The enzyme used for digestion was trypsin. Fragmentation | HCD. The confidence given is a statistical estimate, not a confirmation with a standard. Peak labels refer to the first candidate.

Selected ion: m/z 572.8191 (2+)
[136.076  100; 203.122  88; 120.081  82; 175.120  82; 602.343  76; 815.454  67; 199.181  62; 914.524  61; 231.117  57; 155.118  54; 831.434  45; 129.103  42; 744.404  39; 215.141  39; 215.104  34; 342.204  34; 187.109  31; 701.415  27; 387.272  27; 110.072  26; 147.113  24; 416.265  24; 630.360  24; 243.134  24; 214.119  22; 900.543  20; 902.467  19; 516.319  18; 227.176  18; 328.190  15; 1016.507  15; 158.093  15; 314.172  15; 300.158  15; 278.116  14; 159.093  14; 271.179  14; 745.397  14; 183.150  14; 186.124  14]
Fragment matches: y1 (175.120); y4 (416.265); y5 (602.343); y6 (701.415); y7 (815.454); y8 (914.524); b2 (231.117); y1-NH3 (158.093); a2 (203.122); imm W (159.093)
Top hit: VMVNVWALGR (0.98)
Modified residues: none | Formula: C52H85N15O12S | Calculated mass: 1143.6223 Da | Error: +1.2 ppm | Bond coverage: 6 of 9 | Precursor neutral mass: 1143.624 Da